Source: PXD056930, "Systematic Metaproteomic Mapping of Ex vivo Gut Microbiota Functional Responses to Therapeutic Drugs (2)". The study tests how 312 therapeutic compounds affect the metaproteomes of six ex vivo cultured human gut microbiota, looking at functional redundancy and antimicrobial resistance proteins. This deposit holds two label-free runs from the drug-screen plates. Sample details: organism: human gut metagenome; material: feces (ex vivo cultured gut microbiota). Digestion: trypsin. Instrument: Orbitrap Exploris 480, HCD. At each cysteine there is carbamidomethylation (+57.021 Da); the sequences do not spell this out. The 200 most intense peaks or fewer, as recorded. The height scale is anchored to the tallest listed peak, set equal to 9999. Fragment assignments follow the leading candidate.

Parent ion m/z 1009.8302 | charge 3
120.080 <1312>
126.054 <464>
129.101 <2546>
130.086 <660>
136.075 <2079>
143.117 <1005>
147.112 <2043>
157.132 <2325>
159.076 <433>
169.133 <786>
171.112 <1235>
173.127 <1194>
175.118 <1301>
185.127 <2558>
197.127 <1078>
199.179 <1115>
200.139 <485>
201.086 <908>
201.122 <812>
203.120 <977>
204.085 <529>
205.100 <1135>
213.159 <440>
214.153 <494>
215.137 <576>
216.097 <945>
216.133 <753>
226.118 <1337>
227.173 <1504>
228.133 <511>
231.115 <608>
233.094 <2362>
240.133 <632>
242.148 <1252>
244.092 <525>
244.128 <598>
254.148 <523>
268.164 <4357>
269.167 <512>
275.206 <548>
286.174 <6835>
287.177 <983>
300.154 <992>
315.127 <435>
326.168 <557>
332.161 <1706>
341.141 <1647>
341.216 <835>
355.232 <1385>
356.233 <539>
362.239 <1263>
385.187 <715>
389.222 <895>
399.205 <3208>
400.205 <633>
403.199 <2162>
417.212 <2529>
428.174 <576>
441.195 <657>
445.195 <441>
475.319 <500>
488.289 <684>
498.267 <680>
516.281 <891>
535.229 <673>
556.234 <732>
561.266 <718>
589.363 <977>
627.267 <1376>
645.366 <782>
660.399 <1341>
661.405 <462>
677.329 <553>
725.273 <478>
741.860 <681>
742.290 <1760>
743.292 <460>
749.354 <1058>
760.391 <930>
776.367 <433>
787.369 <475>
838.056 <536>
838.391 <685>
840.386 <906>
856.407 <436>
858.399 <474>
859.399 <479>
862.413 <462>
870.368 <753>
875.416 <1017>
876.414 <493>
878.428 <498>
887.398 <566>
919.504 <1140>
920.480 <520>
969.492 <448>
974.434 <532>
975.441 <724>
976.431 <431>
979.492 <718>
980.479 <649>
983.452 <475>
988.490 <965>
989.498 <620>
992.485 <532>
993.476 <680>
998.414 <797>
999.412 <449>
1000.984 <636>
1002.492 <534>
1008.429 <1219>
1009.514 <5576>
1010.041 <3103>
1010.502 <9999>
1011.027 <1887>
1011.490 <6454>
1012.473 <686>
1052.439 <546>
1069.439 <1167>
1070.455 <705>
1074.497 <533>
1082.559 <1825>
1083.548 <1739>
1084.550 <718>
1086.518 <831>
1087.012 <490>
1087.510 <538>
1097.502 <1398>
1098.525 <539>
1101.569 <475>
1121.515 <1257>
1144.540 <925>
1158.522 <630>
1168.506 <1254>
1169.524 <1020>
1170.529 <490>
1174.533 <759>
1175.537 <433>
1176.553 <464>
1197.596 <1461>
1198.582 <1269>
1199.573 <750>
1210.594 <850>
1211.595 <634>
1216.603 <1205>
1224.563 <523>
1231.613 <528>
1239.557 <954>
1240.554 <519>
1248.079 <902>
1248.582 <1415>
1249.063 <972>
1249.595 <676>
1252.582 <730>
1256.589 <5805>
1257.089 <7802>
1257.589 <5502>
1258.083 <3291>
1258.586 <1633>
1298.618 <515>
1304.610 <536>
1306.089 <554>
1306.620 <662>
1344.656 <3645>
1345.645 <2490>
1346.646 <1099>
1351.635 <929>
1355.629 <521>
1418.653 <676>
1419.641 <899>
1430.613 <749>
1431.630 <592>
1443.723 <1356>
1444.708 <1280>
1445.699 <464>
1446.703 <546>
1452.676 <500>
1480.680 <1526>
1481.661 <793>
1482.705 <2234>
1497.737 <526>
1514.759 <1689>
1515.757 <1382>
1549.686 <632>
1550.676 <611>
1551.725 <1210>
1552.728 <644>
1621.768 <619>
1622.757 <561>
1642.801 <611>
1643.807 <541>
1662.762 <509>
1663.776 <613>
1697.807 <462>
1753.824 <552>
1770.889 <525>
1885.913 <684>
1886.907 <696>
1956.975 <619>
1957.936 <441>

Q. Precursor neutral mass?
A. 3026.469 Da, the result of (m/z minus 1.00728) times 3.

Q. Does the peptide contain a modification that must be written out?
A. No.

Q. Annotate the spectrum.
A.
147.112: y1 +K
275.206: y2 +K
362.239: y3 +S
475.319: y4 +I
589.363: y5 +N
660.399: y6 +A
919.504: y8 +CV
1082.559: y9 +Y
1197.596: y10 +D
1344.656: y11 +F
1443.723: y12 +V
1514.759: y13 +A
1642.801: y14 +Q
1770.889: y15 +Q
1885.913: y16 +D
1086.518: y19++ +SQA
1256.589: y22++ +PQD
185.127: b2 +AI
286.174: b3 +T
417.212: b4 +M
516.281: b5 +V
129.101: y1-H2O
130.086: y1-NH3
1497.737: y13-NH3
1248.079: y22-NH3++
268.164: b3-H2O
399.205: b4-H2O
498.267: b5-H2O
1239.557: b12-H2O
157.132: a2
389.222: a4
488.289: a5
315.127: QAD internal
332.161: TMV internal
341.141: PQD internal
428.174: PQDS internal
556.234: PQDSQ internal
627.267: PQDSQA internal
120.080: imm F
136.075: imm Y
269.167: b3-H2O isotope
287.177: b3 isotope
400.205: b4-H2O isotope
661.405: y6 isotope
1087.012: y19++ isotope
1087.510: y19++ 2nd isotope
1240.554: b12-H2O isotope
1248.582: y22-NH3++ isotope
1257.089: y22++ isotope
1257.589: y22++ 2nd isotope
1258.083: y22++ 3rd isotope
1515.757: y13 isotope
1643.807: y14 isotope
1886.907: y16 isotope

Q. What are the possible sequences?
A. AITMVPQDSQADQQAVFDYCVANISKK
Assignment confidence: highly likely, 90%